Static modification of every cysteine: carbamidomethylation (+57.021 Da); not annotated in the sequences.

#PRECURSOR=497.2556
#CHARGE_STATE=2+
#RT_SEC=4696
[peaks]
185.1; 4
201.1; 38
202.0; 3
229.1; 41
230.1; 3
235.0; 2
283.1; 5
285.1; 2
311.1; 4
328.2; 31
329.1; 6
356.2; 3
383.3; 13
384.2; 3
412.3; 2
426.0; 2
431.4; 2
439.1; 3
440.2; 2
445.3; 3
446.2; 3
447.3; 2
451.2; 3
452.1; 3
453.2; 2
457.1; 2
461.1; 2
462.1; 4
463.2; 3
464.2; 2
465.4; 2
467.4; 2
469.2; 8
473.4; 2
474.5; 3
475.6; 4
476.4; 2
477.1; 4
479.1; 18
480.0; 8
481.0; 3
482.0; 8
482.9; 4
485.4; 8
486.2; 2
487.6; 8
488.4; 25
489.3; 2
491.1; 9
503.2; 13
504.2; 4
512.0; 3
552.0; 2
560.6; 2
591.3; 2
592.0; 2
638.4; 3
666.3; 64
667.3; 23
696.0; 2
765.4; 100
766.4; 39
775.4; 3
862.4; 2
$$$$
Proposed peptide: DIVYFHSL [almost certain]
Modified residues: none
Chemical formula: C48H68N10O13
Error: -0.1 ppm
Explained intensity: 70%
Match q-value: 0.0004
Taxon: Escherichia coli
Measured neutral mass: 992.497 Da
Cleavage: one end was not made by the enzyme
Order not shown by the fragments: D1-I2
Marked peaks: 201.1: a2 | 229.1: b2 | 328.2: b3 | 356.2: y3 | 383.3: y6²⁺ | 488.4: p-H2O²⁺ | 491.1: b4 | 503.2: y4 | 504.2: y4 13C | 638.4: b5 | 666.3: y5 | 667.3: y5 13C | 765.4: y6 | 766.4: y6 13C | 775.4: b6 | 862.4: b7

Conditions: The sample comes from Escherichia coli. In vitro reduction of oxidized formylated substrate by MsrA or MsrB; peptides analysed on a 30 cm C18 nanoLC column with an Easy nLC-1200 coupled to an Orbitrap Fusion Lumos, positive mode, data-dependent acquisition with CID ion-trap MS2. Recorded for this sample: method: C18 nanoLC, Orbitrap Fusion Lumos, positive mode, DDA CID. Protein digestion was performed with trypsin. Acquired with CID fragmentation. Fragment tolerance: 0.5 m/z.